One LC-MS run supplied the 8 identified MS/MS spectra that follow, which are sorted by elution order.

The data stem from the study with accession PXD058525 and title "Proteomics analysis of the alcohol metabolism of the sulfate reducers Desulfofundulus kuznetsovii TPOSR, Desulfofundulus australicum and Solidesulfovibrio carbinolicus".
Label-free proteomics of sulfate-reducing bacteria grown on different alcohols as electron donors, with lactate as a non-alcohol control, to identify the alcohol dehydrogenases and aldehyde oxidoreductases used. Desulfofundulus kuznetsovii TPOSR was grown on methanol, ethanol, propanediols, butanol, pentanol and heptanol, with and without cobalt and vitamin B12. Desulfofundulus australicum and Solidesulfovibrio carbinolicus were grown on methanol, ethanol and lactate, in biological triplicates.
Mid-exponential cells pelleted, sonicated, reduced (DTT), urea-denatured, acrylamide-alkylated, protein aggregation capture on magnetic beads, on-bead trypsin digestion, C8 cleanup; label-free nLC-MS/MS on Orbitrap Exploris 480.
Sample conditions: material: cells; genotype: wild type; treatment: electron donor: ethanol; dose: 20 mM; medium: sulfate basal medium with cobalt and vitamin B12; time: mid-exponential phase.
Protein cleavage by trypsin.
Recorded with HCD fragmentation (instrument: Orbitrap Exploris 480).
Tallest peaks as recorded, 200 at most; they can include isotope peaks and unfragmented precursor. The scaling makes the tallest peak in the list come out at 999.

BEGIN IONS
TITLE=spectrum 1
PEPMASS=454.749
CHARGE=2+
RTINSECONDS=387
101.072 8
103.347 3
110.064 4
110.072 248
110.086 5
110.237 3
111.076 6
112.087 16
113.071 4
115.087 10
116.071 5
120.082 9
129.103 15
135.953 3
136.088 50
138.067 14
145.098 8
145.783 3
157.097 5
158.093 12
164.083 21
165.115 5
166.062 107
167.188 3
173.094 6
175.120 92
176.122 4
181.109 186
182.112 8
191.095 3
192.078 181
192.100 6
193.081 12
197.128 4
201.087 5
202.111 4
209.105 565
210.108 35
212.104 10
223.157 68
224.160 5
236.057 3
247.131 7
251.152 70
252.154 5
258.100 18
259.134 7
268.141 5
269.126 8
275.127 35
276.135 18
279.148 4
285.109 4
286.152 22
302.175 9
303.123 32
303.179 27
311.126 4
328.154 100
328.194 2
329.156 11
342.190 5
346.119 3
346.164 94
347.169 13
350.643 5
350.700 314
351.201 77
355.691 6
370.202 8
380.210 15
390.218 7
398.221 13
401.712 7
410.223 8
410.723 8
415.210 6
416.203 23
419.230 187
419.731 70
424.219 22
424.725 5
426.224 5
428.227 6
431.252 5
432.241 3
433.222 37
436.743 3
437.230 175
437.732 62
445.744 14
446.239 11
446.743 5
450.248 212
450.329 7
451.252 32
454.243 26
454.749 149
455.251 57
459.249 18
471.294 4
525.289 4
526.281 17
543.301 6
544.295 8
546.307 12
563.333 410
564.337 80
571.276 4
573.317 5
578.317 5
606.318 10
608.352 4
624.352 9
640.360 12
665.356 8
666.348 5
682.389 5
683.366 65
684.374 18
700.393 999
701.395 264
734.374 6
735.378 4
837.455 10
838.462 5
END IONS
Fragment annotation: y1 +R (175.120) | y2 +Q (303.179) | y3 +F (450.248) | y4 +I (563.333) | y5 +H (700.393) | y5^2+ (350.700) | y6 +H (837.455) | y6^2+ (419.230) | b2 +AH (209.105) | b3 +H (346.164) | b4 +I (459.249) | b5 +F (606.318) | b6 +Q (734.374) | y1-NH3 (158.093) | y2-NH3 (286.152) | y3-H2O (432.241) | y3-NH3 (433.222) | y4-NH3 (546.307) | y5-NH3 (683.366) | y5-NH3^2+ (342.190) | b2-H2O (191.095) | b3-H2O (328.154) | a2 (181.109) | a4 (431.252) | parent-H2O^2+ (445.744) | parent-NH3^2+ (446.239) | parent^2+ (454.749) | internal-HI-CO (223.157) | internal-HH-CO (247.131) | internal-HI (251.152) | internal-HH (275.127) | internal-FQ (276.135) | internal-HIF (398.221) | internal-HIFQ (526.281) | imm. Q (101.072) | imm. H (110.072) | imm. R-NH3 (112.087) | imm. F (120.082) | imm. H 13C (111.076) | y1 13C (176.122) | a2 13C (182.112) | b2 13C (210.108) | internal-HI-CO 13C (224.160) | internal-HI 13C (252.154) | b3-H2O 13C (329.156) | b3 13C (347.169) | y5^2+ 13C (351.201) | y6^2+ 13C (419.731) | parent-NH3^2+ 13C (446.743) | y3 13C (451.252) | parent^2+ 13C (455.251) | y4 13C (564.337) | y5-NH3 13C (684.374) | y5 13C (701.395) | b6 13C (735.378) | y6 13C (838.462)
Assignment: AHHIFQR
Assignment confidence: very high
Share of listed intensity explained: 82% | From protein: Protein translocase subunit SecA (secA, A0A4P6HRF0) | Observed mass: 907.483 Da

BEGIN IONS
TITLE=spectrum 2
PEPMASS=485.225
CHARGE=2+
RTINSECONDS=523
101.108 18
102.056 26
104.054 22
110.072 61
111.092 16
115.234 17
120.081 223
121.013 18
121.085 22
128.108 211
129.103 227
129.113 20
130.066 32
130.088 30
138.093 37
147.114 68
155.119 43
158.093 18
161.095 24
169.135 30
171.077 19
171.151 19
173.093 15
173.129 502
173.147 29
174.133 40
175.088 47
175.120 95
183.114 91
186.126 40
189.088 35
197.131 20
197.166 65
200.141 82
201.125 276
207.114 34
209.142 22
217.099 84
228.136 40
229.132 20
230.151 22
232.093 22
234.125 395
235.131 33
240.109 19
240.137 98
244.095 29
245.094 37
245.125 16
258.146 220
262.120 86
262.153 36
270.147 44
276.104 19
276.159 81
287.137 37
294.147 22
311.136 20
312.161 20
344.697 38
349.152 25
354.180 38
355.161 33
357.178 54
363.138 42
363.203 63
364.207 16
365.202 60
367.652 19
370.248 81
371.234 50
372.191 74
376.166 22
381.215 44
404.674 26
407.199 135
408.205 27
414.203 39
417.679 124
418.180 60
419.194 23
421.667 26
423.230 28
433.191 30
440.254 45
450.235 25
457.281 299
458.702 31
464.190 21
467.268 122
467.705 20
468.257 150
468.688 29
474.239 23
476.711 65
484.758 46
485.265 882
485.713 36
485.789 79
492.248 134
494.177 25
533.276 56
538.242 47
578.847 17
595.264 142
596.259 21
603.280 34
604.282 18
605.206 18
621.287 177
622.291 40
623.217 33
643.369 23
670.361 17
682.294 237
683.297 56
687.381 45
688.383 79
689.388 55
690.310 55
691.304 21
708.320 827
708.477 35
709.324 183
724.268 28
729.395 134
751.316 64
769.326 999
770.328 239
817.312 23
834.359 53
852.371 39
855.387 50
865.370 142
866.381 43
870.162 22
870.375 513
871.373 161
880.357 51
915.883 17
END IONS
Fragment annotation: y1 +K (147.114) | y2 +E (276.159) | y3 +M (407.199) | y4 +M (538.242) | y5 +G (595.264) | y6 +S (682.294) | y7 +S (769.326) | y8 +T (870.375) | b2 +VT (201.125) | y1-H2O (129.103) | y1-NH3 (130.088) | y2-H2O (258.146) | y7-H2O (751.316) | y7-H2O^2+ (376.166) | y8-H2O (852.371) | b2-H2O (183.114) | b3-H2O (270.147) | b4-H2O (357.178) | b5-H2O (414.203) | a2 (173.129) | parent-NH3^2+ (476.711) | internal-SSG (232.093) | internal-SGM (276.104) | internal-SSGM (363.138) | imm. K (101.108) | imm. E (102.056) | imm. M (104.054) | a2 13C (174.133) | y3 13C (408.205) | y6 13C (683.297) | y7 13C (770.328) | y8 13C (871.373)
Assignment: VTSSGMMEK
Assignment confidence: very high
Share of listed intensity explained: 38% | From protein: Aldehyde ferredoxin oxidoreductase (C3Y92_10990, A0A4P6I1Q1) | Observed mass: 968.435 Da
Probably co-isolated: NFSEETSR (2+, m/z 485.22): y1 (175.120) | b2 (262.120) | y2 (262.153) | b3 (349.152) | y3 (363.203) | y4 (492.248) | y5 (621.287) | y6 (708.320) | y7 (855.387)

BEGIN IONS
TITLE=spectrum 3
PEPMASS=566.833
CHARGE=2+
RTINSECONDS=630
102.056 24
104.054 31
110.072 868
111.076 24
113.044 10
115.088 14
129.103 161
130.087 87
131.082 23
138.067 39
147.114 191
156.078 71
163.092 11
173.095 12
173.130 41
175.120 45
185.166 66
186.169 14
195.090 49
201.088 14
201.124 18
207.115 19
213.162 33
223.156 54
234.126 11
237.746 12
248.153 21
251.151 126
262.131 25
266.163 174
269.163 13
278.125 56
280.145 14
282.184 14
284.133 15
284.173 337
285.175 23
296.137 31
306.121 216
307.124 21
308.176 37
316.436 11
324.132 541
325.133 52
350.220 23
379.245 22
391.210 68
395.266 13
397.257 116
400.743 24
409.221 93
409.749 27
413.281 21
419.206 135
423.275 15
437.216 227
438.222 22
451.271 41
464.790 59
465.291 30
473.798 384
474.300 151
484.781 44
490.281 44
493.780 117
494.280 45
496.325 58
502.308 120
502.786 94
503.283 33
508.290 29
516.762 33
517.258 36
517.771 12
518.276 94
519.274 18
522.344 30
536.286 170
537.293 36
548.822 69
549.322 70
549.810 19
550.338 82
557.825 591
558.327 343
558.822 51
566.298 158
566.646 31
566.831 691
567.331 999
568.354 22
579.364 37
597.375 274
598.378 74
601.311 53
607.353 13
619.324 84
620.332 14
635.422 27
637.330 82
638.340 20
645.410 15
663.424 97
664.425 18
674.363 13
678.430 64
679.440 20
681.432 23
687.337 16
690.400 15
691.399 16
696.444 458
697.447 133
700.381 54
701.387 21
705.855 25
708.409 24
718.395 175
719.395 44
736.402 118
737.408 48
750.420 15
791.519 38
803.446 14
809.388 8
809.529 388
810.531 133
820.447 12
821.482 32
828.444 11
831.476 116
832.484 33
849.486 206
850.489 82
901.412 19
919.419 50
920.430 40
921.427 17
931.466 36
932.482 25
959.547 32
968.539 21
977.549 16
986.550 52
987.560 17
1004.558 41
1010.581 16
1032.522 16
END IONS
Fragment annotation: y1 +K (147.114) | y2 +H (284.173) | y3 +L (397.257) | y4 +V (496.325) | y5 +T (597.375) | y6 +V (696.444) | y7 +L (809.529) | y8^2+ +H (473.798) | y9^2+ +G (502.308) | b3 +EGH (324.132) | b4 +L (437.216) | b5 +V (536.286) | b6 +T (637.330) | b7 +V (736.402) | b8 +L (849.486) | b9 +H (986.550) | b9^2+ (493.780) | y1-H2O (129.103) | y1-NH3 (130.087) | y2-H2O (266.163) | y3-H2O (379.245) | y5-H2O (579.364) | y6-H2O (678.430) | y7-H2O (791.519) | y8-H2O^2+ (464.790) | b3-H2O (306.121) | b4-H2O (419.206) | b5-H2O (518.276) | b6-H2O (619.324) | b7-H2O (718.395) | b8-H2O (831.476) | b9-H2O (968.539) | a1 (102.056) | a3 (296.137) | a4 (409.221) | a5 (508.290) | a7 (708.409) | parent-H2O^2+ (557.825) | parent^2+ (566.831) | internal-VT-CO (173.130) | internal-LV-CO (185.166) | internal-GH (195.090) | internal-VT (201.124) | internal-LV (213.162) | internal-HL-CO (223.156) | internal-HL (251.151) | internal-GHL (308.176) | internal-HLV (350.220) | internal-LVTV (413.281) | internal-HLVT (451.271) | imm. H (110.072) | imm. H 13C (111.076) | internal-LV-CO 13C (186.169) | y2 13C (285.175) | b3-H2O 13C (307.124) | b3 13C (325.133) | b4 13C (438.222) | y8-H2O^2+ 13C (465.291) | y8^2+ 13C (474.300) | b9^2+ 13C (494.280) | b5 13C (537.293) | parent-H2O^2+ 13C (558.327) | y5 13C (598.378) | b6-H2O 13C (620.332) | b6 13C (638.340) | y6 13C (697.447) | b7-H2O 13C (719.395) | b7 13C (737.408) | y7 13C (810.531) | b8-H2O 13C (832.484) | b8 13C (850.489) | b9 13C (987.560)
Assignment: EGHLVTVLHK
Assignment confidence: very high
Share of listed intensity explained: 74% | From protein: NAD(P)H-dependent oxidoreductase subunit E (C3Y92_00825, A0A4P6HX88) | Observed mass: 1131.651 Da

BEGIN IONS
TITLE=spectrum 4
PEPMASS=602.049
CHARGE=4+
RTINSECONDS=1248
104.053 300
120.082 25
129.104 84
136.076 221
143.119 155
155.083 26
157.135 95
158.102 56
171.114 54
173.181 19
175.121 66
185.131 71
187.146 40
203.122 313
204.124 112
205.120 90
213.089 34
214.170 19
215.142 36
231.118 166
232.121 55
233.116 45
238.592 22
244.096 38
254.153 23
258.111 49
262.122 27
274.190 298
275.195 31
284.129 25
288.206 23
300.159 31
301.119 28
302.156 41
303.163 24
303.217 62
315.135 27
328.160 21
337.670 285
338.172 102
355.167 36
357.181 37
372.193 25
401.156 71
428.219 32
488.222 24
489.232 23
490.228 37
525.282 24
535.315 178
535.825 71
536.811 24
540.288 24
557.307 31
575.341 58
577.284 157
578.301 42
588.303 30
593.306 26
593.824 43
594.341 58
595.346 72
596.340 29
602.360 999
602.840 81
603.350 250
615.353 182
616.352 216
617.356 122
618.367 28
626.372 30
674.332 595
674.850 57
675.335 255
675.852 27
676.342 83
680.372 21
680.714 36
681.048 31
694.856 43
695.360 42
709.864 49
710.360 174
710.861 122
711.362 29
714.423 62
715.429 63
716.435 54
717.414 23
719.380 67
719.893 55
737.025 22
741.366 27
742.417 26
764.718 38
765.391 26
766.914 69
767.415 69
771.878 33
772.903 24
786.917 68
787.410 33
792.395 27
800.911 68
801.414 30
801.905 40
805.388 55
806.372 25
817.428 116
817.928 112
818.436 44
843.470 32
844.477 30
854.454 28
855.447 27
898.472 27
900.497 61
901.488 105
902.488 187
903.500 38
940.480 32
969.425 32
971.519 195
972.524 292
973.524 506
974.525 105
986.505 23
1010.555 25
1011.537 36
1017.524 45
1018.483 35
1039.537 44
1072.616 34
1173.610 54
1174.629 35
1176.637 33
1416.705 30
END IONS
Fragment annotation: y1 +R (175.121) | y2 +V (274.190) | y5 +GMD (577.284) | y6 +P (674.332) | y6^2+ (337.670) | b2 +LA (185.131) | b3 +D (300.159) | b4 +Q (428.219) | b9 (898.472) | b15^2+ (719.380) | b16^2+ +Y (800.911) | y3-NH3 (372.193) | b14-H2O^2+ (674.850) | b16-NH3^2+ (792.395) | a2 (157.135) | internal-DAA (258.111) | internal-PDA (284.129) | internal-DQG (301.119) | internal-ADQ (315.135) | internal-PDAA (355.167) | internal-PGMD (401.156) | imm. M (104.053) | imm. Y (136.076) | y2 13C (275.195) | y6^2+ 13C (338.172) | y6 13C (675.335) | y6 13C2 (676.342) | b16^2+ 13C (801.414)
Assignment: LADQGVDKAGKPDAAYMPGMDVR
Assignment confidence: high
Share of listed intensity explained: 28% | From protein: Electron transfer flavoprotein-ubiquinone oxidoreductase (C3Y92_01770, A0A4P6HHS5) | Observed mass: 2404.167 Da
Probably co-isolated: MVAGEVPETLR (2+, m/z 601.32): b2 (231.118) | y2 (288.206) | b3 (302.156) | b5 (488.222) | y5 (615.353) | y6 (714.423) | y7 (843.470)

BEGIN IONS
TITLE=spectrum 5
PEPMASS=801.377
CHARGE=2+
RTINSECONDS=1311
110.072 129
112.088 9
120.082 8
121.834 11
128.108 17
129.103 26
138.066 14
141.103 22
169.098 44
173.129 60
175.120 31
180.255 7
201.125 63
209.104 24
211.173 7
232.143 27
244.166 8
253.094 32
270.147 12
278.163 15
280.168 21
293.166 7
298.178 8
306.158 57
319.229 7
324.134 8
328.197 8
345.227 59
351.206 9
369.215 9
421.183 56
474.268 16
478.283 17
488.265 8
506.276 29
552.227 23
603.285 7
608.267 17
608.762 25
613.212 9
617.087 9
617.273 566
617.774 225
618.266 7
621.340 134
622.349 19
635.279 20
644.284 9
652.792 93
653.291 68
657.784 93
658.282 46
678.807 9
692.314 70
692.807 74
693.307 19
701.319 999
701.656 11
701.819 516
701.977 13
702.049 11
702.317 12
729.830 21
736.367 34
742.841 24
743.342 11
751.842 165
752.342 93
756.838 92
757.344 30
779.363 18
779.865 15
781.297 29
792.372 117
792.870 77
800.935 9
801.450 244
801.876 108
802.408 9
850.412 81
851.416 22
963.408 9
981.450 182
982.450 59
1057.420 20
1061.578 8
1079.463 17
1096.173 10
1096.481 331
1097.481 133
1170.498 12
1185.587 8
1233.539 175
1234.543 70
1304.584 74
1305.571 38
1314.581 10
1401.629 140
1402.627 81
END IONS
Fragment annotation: y1 +R (175.120) | y2 +G (232.143) | y3 +L (345.227) | y4 +E (474.268) | y5 +F (621.340) | y6 +D (736.367) | y7 +N (850.412) | y8 +M (981.450) | y9 +D (1096.481) | y10 +H (1233.539) | y10^2+ (617.273) | y11 +A (1304.584) | y11^2+ (652.792) | y12 +P (1401.629) | y12^2+ (701.319) | y13^2+ +T (751.842) | b2 +VT (201.125) | b3 +P (298.178) | b4 +A (369.215) | b5 +H (506.276) | y3-NH3 (328.197) | y10-H2O^2+ (608.267) | y10-NH3^2+ (608.762) | y11-NH3^2+ (644.284) | y12-H2O^2+ (692.314) | y12-NH3^2+ (692.807) | y13-H2O^2+ (742.841) | b3-H2O (280.168) | b4-H2O (351.206) | b5-H2O (488.265) | b9-H2O (963.408) | a2 (173.129) | a5 (478.283) | parent-H2O^2+ (792.372) | internal-PA-CO (141.103) | internal-PA (169.098) | internal-AH (209.104) | internal-HD (253.094) | internal-TPA (270.147) | internal-PAH (306.158) | internal-AHD (324.134) | internal-PAHD (421.183) | internal-PAHDM (552.227) | imm. H (110.072) | imm. R-NH3 (112.088) | imm. F (120.082) | y10^2+ 13C (617.774) | y11^2+ 13C (653.291) | y12-NH3^2+ 13C (693.307) | y12^2+ 13C (701.819) | y12^2+ 13C2 (702.317) | y13-H2O^2+ 13C (743.342) | y13^2+ 13C (752.342) | parent-H2O^2+ 13C (792.870) | y7 13C (851.416) | y8 13C (982.450) | y9 13C (1097.481) | y10 13C (1234.543) | y12 13C (1402.627)
Assignment: VTPAHDMNDFELGR
Assignment confidence: very high
Share of listed intensity explained: 84% | From protein: Valine--tRNA ligase (valS, A0A4P6HFE9) | Observed mass: 1600.739 Da

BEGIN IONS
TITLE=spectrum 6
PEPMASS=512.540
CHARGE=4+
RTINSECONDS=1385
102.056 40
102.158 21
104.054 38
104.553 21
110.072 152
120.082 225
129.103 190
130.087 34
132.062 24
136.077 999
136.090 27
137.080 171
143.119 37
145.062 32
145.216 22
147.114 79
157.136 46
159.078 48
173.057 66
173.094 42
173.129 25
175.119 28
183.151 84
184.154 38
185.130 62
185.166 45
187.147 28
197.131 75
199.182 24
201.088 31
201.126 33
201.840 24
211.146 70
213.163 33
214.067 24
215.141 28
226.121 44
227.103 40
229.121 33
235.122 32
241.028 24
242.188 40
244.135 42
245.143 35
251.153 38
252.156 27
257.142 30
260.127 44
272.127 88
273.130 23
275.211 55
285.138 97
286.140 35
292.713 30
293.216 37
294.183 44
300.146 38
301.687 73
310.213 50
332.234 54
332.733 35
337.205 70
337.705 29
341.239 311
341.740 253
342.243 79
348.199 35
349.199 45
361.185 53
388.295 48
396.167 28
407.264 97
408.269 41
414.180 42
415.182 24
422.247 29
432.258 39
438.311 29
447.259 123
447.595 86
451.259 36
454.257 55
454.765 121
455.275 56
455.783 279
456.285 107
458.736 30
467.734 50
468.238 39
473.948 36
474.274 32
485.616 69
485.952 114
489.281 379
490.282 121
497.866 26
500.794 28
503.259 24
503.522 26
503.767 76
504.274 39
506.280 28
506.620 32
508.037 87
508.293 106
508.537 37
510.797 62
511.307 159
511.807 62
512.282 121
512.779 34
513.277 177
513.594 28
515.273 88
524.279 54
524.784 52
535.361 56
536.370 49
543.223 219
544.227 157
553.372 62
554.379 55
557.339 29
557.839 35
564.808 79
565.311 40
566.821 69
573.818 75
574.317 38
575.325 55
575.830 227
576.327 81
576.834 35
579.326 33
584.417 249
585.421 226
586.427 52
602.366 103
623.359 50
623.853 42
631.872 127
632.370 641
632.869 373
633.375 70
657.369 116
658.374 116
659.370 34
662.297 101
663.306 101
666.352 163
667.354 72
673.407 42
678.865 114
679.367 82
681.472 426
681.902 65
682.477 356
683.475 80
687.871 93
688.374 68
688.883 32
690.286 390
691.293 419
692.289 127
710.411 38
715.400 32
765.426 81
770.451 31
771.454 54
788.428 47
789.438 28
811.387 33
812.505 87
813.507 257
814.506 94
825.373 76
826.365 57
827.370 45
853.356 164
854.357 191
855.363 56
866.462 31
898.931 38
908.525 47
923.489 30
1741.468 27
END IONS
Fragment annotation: y1 +K (147.114) | y3 +ER (432.258) | y4 +G (489.281) | y4^2+ (245.143) | y5 +L (602.366) | y5^2+ (301.687) | y6 +A (673.407) | y6^2+ (337.205) | y7 +D (788.428) | y8^2+ +L (451.259) | y9^2+ +V (500.794) | y10^2+ +I (557.339) | y12^3+ +PE (447.259) | b2 +EA (201.088) | b8^2+ (467.734) | b9^2+ +I (524.279) | b10^2+ +V (573.818) | b12^2+ +LD (687.871) | y1-H2O (129.103) | y1-NH3 (130.087) | b8-H2O^2+ (458.736) | b9-H2O^2+ (515.273) | b10-H2O^2+ (564.808) | b12-H2O^2+ (678.865) | a1 (102.056) | a2 (173.094) | parent-H2O^4+ (508.037) | imm. H (110.072) | y6^2+ 13C (337.705) | y12^3+ 13C (447.595) | b8^2+ 13C (468.238) | y4 13C (490.282) | b9^2+ 13C (524.784) | y10^2+ 13C (557.839) | b10-H2O^2+ 13C (565.311) | b10^2+ 13C (574.317) | b12-H2O^2+ 13C (679.367) | b12^2+ 13C (688.374) | y7 13C (789.438)
Assignment: EAIKEHPEIVLDALGERK
Assignment confidence: very high
Share of listed intensity explained: 18% | From protein: Disulfide bond formation protein DsbA (C3Y92_17285, A0A4P6HRN0) | Observed mass: 2046.131 Da
Probably co-isolated: HFEEFYPPVIKK (3+, m/z 511.94): y2 (275.211) | b2 (285.138) | y3 (388.295) | b3 (414.180) | b4 (543.223) | y5 (584.417) | y6 (681.472) | b6 (853.356)

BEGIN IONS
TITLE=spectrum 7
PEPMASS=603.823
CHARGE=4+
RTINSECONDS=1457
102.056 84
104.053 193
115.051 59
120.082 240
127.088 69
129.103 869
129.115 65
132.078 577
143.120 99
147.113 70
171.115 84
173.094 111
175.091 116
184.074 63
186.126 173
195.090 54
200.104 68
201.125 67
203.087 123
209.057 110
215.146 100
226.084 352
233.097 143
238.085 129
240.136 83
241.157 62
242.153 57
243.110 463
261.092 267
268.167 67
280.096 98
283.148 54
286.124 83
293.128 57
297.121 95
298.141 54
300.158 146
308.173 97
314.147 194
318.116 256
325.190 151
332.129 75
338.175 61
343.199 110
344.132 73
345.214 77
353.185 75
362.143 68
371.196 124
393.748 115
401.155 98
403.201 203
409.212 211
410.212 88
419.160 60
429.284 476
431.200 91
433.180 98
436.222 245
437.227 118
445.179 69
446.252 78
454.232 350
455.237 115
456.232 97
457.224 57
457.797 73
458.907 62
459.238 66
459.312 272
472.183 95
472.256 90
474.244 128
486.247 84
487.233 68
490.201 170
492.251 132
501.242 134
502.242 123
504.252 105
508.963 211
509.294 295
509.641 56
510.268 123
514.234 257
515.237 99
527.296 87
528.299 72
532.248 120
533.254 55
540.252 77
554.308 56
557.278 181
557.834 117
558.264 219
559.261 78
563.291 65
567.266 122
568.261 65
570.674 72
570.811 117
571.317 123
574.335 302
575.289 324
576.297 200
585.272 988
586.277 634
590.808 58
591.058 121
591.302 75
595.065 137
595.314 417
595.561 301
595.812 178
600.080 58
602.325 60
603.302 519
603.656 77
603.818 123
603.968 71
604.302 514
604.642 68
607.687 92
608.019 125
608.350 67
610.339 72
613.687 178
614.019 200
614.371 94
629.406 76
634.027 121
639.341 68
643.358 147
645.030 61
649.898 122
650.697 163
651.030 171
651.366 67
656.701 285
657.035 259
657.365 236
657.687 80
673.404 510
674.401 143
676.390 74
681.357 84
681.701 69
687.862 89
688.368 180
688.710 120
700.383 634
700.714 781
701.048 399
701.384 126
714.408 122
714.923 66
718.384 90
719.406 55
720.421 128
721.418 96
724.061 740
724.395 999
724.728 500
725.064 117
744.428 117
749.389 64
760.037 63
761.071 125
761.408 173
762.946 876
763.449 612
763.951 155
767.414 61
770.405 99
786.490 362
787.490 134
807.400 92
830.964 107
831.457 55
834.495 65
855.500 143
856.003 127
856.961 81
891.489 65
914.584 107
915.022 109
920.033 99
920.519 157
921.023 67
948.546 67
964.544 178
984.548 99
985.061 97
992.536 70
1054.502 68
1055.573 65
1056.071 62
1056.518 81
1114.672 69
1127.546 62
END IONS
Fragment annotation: y1 +K (147.113) | y4 +GRV (459.312) | y5 +D (574.335) | y6 +V (673.404) | y7 +I (786.490) | y7^2+ (393.748) | y8 +K (914.584) | y8^2+ (457.797) | y10 +AE (1114.672) | y10^2+ (557.834) | y12^2+ +AI (649.898) | y14^2+ +PE (762.946) | y14^3+ (508.963) | y16^2+ +GK (855.500) | y16^3+ (570.674) | y17^2+ +E (920.033) | y17^3+ (613.687) | y18^2+ +E (984.548) | y18^3+ (656.701) | y19^3+ +M (700.383) | y20^3+ +A (724.061) | b2 +NQ (243.110) | b3 +A (314.147) | y1-H2O (129.103) | b2-NH3 (226.084) | b3-NH3 (297.121) | internal-PEA (298.141) | internal-AME (332.129) | imm. E (102.056) | imm. M (104.053) | imm. R (129.115) | y14^3+ 13C (509.294) | y17^3+ 13C (614.019) | y18^3+ 13C (657.035) | y18^3+ 13C2 (657.365) | y19^3+ 13C (700.714) | y19^3+ 13C2 (701.048) | y19^3+ 13C3 (701.384) | y20^3+ 13C (724.395) | y20^3+ 13C2 (724.728) | y20^3+ 13C3 (725.064) | y14^2+ 13C (763.449) | y14^2+ 13C2 (763.951) | y7 13C (787.490) | y16^2+ 13C (856.003)
Assignment: NQAMEEGKPEAIAEKIVDGRVK
Assignment confidence: very high
Share of listed intensity explained: 39% | From protein: Elongation factor Ts (tsf, A0A4V0YQI2) | Observed mass: 2411.263 Da

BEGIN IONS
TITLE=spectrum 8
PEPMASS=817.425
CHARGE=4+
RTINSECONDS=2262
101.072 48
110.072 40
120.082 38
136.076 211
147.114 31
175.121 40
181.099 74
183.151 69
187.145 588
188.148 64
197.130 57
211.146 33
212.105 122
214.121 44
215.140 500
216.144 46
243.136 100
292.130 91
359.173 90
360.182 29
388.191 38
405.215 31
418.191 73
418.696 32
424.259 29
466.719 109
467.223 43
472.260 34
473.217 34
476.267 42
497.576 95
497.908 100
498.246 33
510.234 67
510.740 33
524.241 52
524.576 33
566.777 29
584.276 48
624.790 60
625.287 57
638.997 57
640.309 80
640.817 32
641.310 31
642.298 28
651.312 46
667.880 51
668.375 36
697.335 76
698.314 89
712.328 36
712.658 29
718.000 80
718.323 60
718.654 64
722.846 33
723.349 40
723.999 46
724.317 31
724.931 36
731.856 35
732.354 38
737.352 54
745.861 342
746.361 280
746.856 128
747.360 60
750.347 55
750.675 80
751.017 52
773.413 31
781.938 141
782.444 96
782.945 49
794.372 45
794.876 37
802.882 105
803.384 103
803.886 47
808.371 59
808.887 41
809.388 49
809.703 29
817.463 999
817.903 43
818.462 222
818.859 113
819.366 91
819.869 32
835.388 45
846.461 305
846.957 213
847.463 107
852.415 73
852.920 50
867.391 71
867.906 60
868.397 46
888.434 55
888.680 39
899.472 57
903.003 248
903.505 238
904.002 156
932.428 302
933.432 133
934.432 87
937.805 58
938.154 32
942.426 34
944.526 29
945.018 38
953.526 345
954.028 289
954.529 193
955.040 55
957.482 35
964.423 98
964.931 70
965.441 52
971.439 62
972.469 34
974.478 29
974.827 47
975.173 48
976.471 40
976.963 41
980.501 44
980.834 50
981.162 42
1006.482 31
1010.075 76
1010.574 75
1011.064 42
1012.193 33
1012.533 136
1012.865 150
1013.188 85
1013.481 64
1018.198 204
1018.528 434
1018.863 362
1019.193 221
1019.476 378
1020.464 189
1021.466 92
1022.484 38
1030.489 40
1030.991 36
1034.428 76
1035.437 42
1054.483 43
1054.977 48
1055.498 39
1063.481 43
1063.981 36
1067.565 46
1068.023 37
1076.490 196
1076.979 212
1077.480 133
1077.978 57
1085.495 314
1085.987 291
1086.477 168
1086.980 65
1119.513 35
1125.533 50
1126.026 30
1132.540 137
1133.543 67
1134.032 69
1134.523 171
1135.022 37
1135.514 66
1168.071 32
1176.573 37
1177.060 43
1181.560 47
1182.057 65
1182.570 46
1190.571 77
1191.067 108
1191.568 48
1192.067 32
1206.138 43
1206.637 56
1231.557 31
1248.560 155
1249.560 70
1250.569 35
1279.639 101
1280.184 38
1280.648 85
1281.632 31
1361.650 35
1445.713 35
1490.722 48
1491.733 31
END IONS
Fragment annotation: y1 +K (147.114) | y11^2+ (667.880) | y13^2+ +DL (781.938) | y14^2+ +E (846.461) | y15^2+ +L (903.003) | y16^2+ +T (953.526) | y17^2+ +L (1010.075) | y20^2+ +DYN (1206.138) | y24^3+ (980.501) | y25^3+ +I (1018.198) | b2 +TI (215.140) | b8 (971.439) | b9 +Y (1134.523) | b10 +N (1248.560) | b10^2+ (624.790) | b11 +L (1361.650) | b12^2+ +T (731.856) | y13-NH3^2+ (773.413) | y16-H2O^2+ (944.526) | y16-NH3^2+ (945.018) | b2-H2O (197.130) | b10-NH3 (1231.557) | b12-H2O^2+ (722.846) | b12-NH3^2+ (723.349) | a2 (187.145) | imm. H (110.072) | imm. F (120.082) | imm. Y (136.076) | a2 13C (188.148) | b2 13C (216.144) | b10^2+ 13C (625.287) | b12^2+ 13C (732.354) | y13^2+ 13C (782.444) | y13^2+ 13C2 (782.945) | y14^2+ 13C (846.957) | y14^2+ 13C2 (847.463) | y15^2+ 13C (903.505) | y15^2+ 13C2 (904.002) | y16^2+ 13C (954.028) | y16^2+ 13C2 (954.529) | y24^3+ 13C (980.834) | y24^3+ 13C2 (981.162) | y17^2+ 13C (1010.574) | y25^3+ 13C (1018.528) | y25^3+ 13C2 (1018.863) | y25^3+ 13C3 (1019.193) | y20^2+ 13C (1206.637) | b10 13C (1249.560) | b10 13C2 (1250.569)
Assignment: TIIEDHFDYNLTLEDLLTRTNKTEMLK
Assignment confidence: high
Share of listed intensity explained: 36% | From protein: UTP--glucose-1-phosphate uridylyltransferase (galU, A0A4P6HL27) | Observed mass: 3265.671 Da